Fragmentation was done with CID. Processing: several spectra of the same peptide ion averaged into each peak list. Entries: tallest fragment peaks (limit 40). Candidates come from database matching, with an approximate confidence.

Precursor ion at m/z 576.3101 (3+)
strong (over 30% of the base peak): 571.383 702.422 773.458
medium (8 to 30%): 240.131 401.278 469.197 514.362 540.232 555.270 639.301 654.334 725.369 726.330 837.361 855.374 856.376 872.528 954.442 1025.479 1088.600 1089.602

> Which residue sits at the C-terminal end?
It is arginine (R).

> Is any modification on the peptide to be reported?
Nope.

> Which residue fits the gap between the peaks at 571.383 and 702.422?
Peak-to-peak difference 131.039; matches methionine (M), residue mass 131.040.

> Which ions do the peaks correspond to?
401.278 y3 | 514.362 y4 | 571.383 y5 | 702.422 y6 | 773.458 y7 | 872.528 y8 | 1088.600 y10 | 469.197 b6 | 540.232 b7 | 639.301 b8 | 726.330 b9 | 855.374 b10 | 954.442 b11 | 1025.479 b12 | 837.361 b10-H2O | 240.131 internal-PAA | 555.270 internal-PAAVSE | 856.376 b10+i | 1089.602 y10+i

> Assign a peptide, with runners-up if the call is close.
GGADPAAVSEVAMGLLLR
Estimated confidence: very high

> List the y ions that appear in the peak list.
y3, y4, y5, y6, y7, y8 and y10.

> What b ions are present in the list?
b6, b7, b8, b9, b10, b11 and b12.